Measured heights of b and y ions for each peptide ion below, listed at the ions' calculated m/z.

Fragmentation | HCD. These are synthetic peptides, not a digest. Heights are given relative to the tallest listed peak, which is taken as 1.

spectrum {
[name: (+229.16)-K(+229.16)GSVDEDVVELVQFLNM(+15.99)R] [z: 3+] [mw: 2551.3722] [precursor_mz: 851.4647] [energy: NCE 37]
# Mass | relative abundance | annotation
175.119 | 0.040 | y1
294.218 | 0.010 | b1++
366.244 | 0.040 | b3++
415.779 | 0.020 | b4++
436.197 | 0.020 | y3
473.292 | 0.290 | b5++
537.813 | 0.060 | b6++
549.281 | 0.020 | y4
587.428 | 0.020 | b1
595.327 | 1.000 | b7++
644.861 | 0.380 | b8++
694.395 | 0.230 | b9++
696.350 | 0.040 | y5
758.917 | 0.420 | b10++
815.459 | 0.120 | b11++
824.408 | 0.070 | y6
864.993 | 0.030 | b12++
923.477 | 0.040 | y7
929.022 | 0.020 | b13++
945.577 | 0.030 | b5
1036.561 | 0.030 | y8
1165.603 | 0.030 | y9
1189.646 | 0.070 | b7
1264.672 | 0.010 | y10
1288.715 | 0.030 | b8
1387.783 | 0.010 | b9
1516.826 | 0.010 | b10
}

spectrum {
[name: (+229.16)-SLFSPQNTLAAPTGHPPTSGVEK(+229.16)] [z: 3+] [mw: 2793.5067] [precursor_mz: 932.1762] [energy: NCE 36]
# Mass | relative abundance | annotation
317.202 | 0.079 | b1
376.276 | 0.143 | y1
430.286 | 0.095 | b2
473.774 | 0.079 | y7++
505.318 | 0.095 | y2
522.300 | 0.810 | y8++
577.355 | 0.159 | b3
661.408 | 0.063 | y4
664.387 | 0.317 | b4
718.391 | 0.143 | y12++
748.440 | 0.095 | y5
753.909 | 0.063 | y13++
789.428 | 0.032 | y14++
849.488 | 0.159 | y6
876.468 | 0.111 | b15++
889.498 | 0.159 | b6
946.541 | 0.286 | y7
1003.541 | 0.095 | b7
1043.593 | 1.000 | y8
1066.071 | 0.048 | y19++
1104.589 | 0.143 | b8
1183.121 | 0.032 | y21++
1217.673 | 0.111 | b9
1288.710 | 0.222 | b10
1359.747 | 0.270 | b11
1435.774 | 0.111 | y12
}

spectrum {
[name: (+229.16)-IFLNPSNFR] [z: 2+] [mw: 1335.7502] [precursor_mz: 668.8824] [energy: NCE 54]
# Mass | relative abundance | annotation
175.119 | 0.570 | y1
322.187 | 0.150 | y2
343.254 | 1.000 | b1
436.230 | 0.050 | y3
490.323 | 0.740 | b2
523.262 | 0.020 | y4
603.407 | 0.260 | b3
620.315 | 0.100 | y5
717.450 | 0.170 | b4
734.358 | 0.030 | y6
847.442 | 0.020 | y7
994.510 | 0.010 | y8
}

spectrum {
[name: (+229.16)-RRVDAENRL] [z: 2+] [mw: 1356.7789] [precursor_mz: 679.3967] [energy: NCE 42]
# Mass | relative abundance | annotation
288.203 | 0.120 | y2
378.738 | 0.310 | b4++
386.271 | 0.190 | b1
402.246 | 0.630 | y3
535.799 | 0.240 | b7++
602.326 | 1.000 | y5
613.849 | 0.400 | b8++
756.468 | 0.290 | b4
816.421 | 0.130 | y7
956.547 | 0.160 | b6
1070.590 | 0.120 | b7
}

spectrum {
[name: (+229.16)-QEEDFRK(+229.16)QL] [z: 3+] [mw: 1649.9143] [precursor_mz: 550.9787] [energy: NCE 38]
# Mass | relative abundance | annotation
120.081 | 0.040 | F immonium
358.229 | 0.040 | b1
460.798 | 1.000 | y5++
487.271 | 0.050 | b2
518.311 | 0.020 | y6++
582.832 | 0.020 | y7++
616.314 | 0.050 | b3
617.418 | 0.040 | y3
647.354 | 0.020 | y8++
731.341 | 0.480 | b4
}

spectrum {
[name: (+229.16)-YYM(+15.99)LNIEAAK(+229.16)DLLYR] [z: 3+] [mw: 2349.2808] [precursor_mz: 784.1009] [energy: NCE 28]
# Mass | relative abundance | annotation
175.119 | 0.500 | y1
393.234 | 0.250 | b1
564.350 | 1.000 | y4
589.858 | 0.500 | y8++
767.943 | 0.125 | y11++
893.976 | 0.875 | b11++
979.535 | 0.250 | y14++
1007.060 | 0.125 | b13++
1088.592 | 0.250 | b14++
}

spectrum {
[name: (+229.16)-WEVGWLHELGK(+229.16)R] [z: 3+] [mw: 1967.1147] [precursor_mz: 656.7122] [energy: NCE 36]
# Mass | relative abundance | annotation
175.119 | 0.760 | y1
295.203 | 0.070 | y3++
351.745 | 0.790 | y4++
416.250 | 0.400 | b1
484.796 | 0.430 | y6++
541.338 | 0.200 | y7++
545.292 | 0.700 | b2
569.306 | 0.360 | b7++
589.398 | 0.200 | y3
633.827 | 0.390 | b8++
644.361 | 0.330 | b3
662.888 | 0.500 | y9++
690.369 | 0.110 | b9++
701.382 | 0.710 | b4
712.422 | 0.740 | y10++
776.943 | 0.760 | y11++
831.525 | 0.340 | y5
887.461 | 0.970 | b5
897.509 | 0.710 | b11++
968.584 | 0.570 | y6
1000.545 | 1.000 | b6
1081.668 | 0.240 | y7
1137.604 | 0.180 | b7
1266.647 | 0.200 | b8
1324.769 | 0.300 | y9
1423.837 | 0.070 | y10
1552.880 | 0.050 | y11
}

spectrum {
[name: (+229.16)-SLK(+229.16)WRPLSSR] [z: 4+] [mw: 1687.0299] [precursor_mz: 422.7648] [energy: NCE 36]
# Mass | relative abundance | annotation
175.119 | 0.674 | y1
262.151 | 0.070 | y2
280.164 | 0.151 | y5++
301.172 | 0.012 | y7+++
317.202 | 0.140 | b1
349.183 | 0.384 | y3
358.214 | 0.023 | y6++
377.246 | 0.256 | b5+++
394.276 | 1.000 | b3++
409.597 | 0.023 | b6+++
420.258 | 0.058 | y8+++
430.286 | 0.093 | b2
451.254 | 0.070 | y7++
457.952 | 0.081 | y9+++
462.267 | 0.221 | y4
476.303 | 0.058 | b8+++
487.315 | 0.337 | b4++
505.313 | 0.349 | b9+++
559.320 | 0.988 | y5
565.366 | 0.023 | b5++
613.892 | 0.023 | b6++
686.425 | 0.058 | y9++
715.421 | 0.012 | y6
}

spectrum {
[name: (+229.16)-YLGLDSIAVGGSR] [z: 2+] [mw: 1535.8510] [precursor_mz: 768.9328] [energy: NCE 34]
# Mass | relative abundance | annotation
175.119 | 0.280 | y1
262.151 | 0.030 | y2
319.172 | 0.040 | y3
376.194 | 0.140 | y4
393.234 | 0.660 | b1
475.262 | 0.110 | y5
506.318 | 0.240 | b2
546.299 | 0.120 | y6
563.339 | 0.240 | b3
659.383 | 0.070 | y7
676.423 | 0.130 | b4
746.416 | 1.000 | y8
791.450 | 0.570 | b5
861.442 | 0.160 | y9
878.482 | 0.470 | b6
974.527 | 0.080 | y10
991.566 | 0.170 | b7
1031.548 | 0.370 | y11
1062.603 | 0.240 | b8
1144.632 | 0.390 | y12
1161.672 | 0.060 | b9
1218.693 | 0.030 | b10
1275.715 | 0.010 | b11
}

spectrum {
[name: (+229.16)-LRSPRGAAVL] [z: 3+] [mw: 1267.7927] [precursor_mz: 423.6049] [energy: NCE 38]
# Mass | relative abundance | annotation
132.102 | 0.587 | y1
231.170 | 0.075 | y2
250.181 | 0.225 | b2++
293.697 | 0.050 | b3++
343.254 | 0.062 | b1
420.274 | 0.088 | b5++
448.785 | 0.075 | b6++
463.780 | 0.038 | y9++
484.304 | 0.475 | b7++
519.822 | 1.000 | b8++
569.356 | 0.200 | b9++
586.387 | 0.012 | b3
683.420 | 0.100 | y7
770.452 | 0.050 | y8
967.600 | 0.025 | b7
1038.637 | 0.025 | b8
}

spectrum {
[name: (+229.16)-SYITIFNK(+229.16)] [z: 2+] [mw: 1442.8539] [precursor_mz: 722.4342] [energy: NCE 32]
# Mass | relative abundance | annotation
317.202 | 0.530 | b1
376.276 | 0.400 | y1
480.266 | 0.800 | b2
490.319 | 0.460 | y2
593.350 | 0.750 | b3
637.387 | 0.950 | y3
694.397 | 0.750 | b4
750.471 | 0.450 | y4
807.481 | 0.590 | b5
851.519 | 1.000 | y5
954.550 | 0.340 | b6
964.603 | 0.400 | y6
1068.593 | 0.160 | b7
1127.666 | 0.320 | y7
}

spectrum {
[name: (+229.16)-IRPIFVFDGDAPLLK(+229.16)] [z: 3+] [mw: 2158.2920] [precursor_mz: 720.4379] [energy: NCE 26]
# Mass | relative abundance | annotation
350.252 | 0.490 | y4++
376.276 | 0.180 | y1
385.771 | 0.070 | y5++
428.784 | 0.020 | b5++
478.318 | 0.050 | b6++
489.360 | 0.180 | y2
551.852 | 0.080 | b7++
602.444 | 0.100 | y3
602.842 | 0.010 | y9++
609.366 | 0.680 | b8++
637.877 | 0.070 | b9++
695.390 | 0.830 | b10++
699.497 | 0.630 | y4
730.909 | 1.000 | b11++
770.534 | 0.250 | y5
779.435 | 0.090 | b12++
835.977 | 0.170 | b13++
885.561 | 0.040 | y6
892.519 | 0.110 | b14++
942.582 | 0.250 | y7
955.629 | 0.030 | b6
1057.609 | 0.040 | y8
1204.677 | 0.020 | y9
1217.724 | 0.020 | b8
1389.773 | 0.050 | b10
1460.810 | 0.180 | b11
}